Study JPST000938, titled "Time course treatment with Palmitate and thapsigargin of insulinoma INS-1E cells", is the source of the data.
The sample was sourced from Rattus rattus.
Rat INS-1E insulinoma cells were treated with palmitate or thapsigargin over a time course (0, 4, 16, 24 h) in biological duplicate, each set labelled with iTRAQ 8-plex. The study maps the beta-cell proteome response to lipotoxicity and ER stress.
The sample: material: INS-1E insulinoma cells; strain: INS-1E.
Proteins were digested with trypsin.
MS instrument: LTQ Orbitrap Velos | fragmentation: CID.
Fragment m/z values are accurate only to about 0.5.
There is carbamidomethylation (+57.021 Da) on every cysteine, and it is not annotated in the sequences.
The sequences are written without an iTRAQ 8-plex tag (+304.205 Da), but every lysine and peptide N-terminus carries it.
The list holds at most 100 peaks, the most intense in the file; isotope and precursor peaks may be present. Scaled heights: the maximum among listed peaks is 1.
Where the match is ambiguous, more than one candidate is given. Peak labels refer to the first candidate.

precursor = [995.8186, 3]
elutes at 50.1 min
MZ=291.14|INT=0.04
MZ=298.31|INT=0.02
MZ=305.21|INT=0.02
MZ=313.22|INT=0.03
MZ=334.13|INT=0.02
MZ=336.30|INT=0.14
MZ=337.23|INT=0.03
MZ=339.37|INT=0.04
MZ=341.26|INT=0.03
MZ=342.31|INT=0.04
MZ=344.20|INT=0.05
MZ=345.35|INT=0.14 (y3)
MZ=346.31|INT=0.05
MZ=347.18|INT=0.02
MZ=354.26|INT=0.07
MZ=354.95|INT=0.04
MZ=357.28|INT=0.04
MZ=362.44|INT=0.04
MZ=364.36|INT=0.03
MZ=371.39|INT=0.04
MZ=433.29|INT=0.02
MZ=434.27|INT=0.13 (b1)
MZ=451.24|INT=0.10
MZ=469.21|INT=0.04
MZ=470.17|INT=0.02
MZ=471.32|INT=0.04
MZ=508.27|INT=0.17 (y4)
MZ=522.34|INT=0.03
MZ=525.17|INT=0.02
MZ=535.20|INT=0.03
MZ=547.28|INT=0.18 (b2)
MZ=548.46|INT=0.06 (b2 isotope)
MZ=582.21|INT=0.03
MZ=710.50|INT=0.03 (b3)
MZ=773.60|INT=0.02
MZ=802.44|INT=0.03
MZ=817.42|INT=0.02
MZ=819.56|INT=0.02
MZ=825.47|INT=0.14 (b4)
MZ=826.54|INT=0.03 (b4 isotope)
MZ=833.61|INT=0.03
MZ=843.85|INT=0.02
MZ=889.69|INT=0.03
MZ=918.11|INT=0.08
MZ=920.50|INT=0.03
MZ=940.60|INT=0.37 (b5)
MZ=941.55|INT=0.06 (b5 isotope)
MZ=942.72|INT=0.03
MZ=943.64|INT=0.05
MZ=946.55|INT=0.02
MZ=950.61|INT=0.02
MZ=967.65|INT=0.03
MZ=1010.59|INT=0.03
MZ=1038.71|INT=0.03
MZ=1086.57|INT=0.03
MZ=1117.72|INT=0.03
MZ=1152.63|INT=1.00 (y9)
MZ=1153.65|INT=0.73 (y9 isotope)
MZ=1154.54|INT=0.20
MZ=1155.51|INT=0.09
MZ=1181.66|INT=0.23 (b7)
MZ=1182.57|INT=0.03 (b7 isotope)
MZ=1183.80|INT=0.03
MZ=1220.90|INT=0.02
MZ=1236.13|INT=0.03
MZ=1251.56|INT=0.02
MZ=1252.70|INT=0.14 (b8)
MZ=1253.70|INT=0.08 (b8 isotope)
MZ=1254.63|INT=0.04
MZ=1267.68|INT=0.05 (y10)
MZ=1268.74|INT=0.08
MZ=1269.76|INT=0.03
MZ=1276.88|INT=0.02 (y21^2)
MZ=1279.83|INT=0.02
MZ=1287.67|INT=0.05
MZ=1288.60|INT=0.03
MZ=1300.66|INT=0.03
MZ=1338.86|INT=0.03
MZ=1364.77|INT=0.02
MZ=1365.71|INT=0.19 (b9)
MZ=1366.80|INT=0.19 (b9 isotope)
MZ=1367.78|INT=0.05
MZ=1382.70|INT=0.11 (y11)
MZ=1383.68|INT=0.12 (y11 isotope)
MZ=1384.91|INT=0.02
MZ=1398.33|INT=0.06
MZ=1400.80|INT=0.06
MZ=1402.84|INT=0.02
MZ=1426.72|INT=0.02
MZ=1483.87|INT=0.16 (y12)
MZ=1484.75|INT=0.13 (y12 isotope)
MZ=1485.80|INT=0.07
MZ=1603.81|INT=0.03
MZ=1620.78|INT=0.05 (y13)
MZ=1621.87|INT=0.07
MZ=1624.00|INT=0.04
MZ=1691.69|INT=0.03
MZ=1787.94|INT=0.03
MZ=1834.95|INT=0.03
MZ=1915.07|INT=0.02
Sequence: EIYDDLQALHTDDPLTW[Dioxidation]DYVAR [0.85]
Mods: dioxidation on W17; Precursor error: -0.2 ppm; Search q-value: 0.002; From protein: UTP6 small subunit processome component (Utp6, F1M805)